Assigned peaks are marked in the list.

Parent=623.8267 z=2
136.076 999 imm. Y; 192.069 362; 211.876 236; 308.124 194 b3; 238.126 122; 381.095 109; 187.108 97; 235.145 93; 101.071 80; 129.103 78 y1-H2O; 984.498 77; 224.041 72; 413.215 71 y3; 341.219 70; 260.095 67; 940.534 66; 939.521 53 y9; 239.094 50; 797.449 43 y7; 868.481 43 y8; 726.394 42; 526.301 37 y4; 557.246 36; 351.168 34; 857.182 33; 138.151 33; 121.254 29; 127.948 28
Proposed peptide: SGYAAASILHEK
Confidence: very likely, 90%
Modified residues: none | Formula: C55H87N15O18 | Monoisotopic mass: 1245.6354 Da | Error: +2.8 ppm | Bonds covered: 5 of 11 | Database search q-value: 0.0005 | Protein's organism: Bacillus subtilis | Observed mass: 1245.639 Da

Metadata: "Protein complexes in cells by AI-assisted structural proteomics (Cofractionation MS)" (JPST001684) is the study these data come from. The sample was obtained from Bacillus subtilis subsp. subtilis str. 168. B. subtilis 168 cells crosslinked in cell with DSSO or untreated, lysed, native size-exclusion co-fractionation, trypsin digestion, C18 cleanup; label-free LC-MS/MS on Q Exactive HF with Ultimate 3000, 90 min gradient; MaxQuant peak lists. Sample conditions: strain: 168. Proteins were proteolysed with trypsin.